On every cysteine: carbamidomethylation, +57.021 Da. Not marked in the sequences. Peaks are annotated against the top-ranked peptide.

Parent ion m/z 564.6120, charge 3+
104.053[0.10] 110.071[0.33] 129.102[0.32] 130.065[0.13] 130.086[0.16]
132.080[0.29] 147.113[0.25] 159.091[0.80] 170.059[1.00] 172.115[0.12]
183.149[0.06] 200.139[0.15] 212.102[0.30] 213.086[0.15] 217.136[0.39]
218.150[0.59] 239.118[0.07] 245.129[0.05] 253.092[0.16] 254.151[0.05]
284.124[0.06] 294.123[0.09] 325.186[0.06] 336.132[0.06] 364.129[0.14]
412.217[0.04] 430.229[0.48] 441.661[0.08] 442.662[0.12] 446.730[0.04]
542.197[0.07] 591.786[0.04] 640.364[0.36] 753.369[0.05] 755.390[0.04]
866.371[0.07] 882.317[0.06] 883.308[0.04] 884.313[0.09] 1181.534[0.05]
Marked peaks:
imm. M: 104.053
imm. H: 110.071
y1-H2O: 129.102
y1-NH3: 130.086
y1: 147.113
imm. W: 159.091
y2-H2O: 200.139
int(PN): 212.102
int(DP): 213.086
y2: 218.150
int(HD): 253.092
int(PDA): 284.124
int(PNI): 325.186
y4-H2O: 412.217
y4: 430.229
y8^2: 446.730
y6: 640.364
y14^2: 753.369
y7: 755.390
Call: WPNISAMHDPLPDAK
Posterior probability: 0.99
Calculated mass: 1690.8137 Da
Precursor error: +0.3 ppm
Share of listed intensity explained: 59%
Cleavages seen: 7 of 14
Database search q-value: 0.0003
Stretches of unproven order: P2-M7, P10-L11, P12-D13

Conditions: For digestion, trypsin was used. The experiment used Q Exactive as its mass spectrometer. Processing: isotope clusters collapsed and converted to charge 1; other peaks left as measured.